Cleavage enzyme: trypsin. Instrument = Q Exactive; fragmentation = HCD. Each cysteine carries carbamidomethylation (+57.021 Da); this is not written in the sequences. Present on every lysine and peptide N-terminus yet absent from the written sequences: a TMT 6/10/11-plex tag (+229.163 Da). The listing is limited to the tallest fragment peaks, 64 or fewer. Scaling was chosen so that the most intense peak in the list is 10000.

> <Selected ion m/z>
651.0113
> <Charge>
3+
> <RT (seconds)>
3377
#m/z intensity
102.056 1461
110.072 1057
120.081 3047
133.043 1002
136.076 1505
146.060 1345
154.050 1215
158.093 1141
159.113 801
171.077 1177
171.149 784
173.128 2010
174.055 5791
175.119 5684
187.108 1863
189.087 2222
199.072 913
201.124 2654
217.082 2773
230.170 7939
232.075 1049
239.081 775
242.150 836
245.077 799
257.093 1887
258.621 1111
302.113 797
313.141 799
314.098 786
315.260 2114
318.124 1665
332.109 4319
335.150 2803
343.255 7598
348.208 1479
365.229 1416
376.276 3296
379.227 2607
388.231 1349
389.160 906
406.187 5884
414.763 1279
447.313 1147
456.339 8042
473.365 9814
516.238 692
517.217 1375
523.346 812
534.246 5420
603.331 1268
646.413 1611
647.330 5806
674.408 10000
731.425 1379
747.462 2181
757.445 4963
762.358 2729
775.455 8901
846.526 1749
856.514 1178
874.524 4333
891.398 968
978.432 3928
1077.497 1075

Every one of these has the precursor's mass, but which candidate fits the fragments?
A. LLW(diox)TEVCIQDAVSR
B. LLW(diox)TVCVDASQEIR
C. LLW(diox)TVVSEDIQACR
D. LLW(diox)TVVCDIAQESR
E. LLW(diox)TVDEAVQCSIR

Selected: C, LLW(diox)TVVSEDIQACR. Matched fragment ions of the b and y series: 5 for A, 7 for B, 14 for C, 8 for D and 7 for E.

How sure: 0.90
Interpreted peaks:
m/z 102.056: immonium E
m/z 133.043: immonium C(cam)
m/z 158.093: y1-NH3
m/z 159.113: internal VS-CO
m/z 173.128: internal TV-CO
m/z 175.119: y1
m/z 187.108: internal VS
m/z 189.087: internal SE-CO
m/z 199.072: internal SE-H2O
m/z 201.124: internal TV
m/z 217.082: internal SE
m/z 230.170: whole tag
m/z 232.075: internal AC
m/z 242.150: internal IQ
m/z 245.077: internal ED
m/z 314.098: internal SED-H2O
m/z 315.260: a1
m/z 318.124: y2-NH3
m/z 332.109: internal SED
m/z 335.150: y2
m/z 343.255: b1
m/z 389.160: y3-NH3
m/z 406.187: y3
m/z 456.339: b2
m/z 516.238: y4-H2O
m/z 517.217: y4-NH3
m/z 534.246: y4
m/z 646.413: a3
m/z 647.330: y5
m/z 674.408: b3
m/z 747.462: a4
m/z 757.445: b4-H2O
m/z 762.358: y6
m/z 775.455: b4
m/z 846.526: a5
m/z 856.514: b5-H2O
m/z 874.524: b5
m/z 891.398: y7
m/z 978.432: y8
m/z 1077.497: y9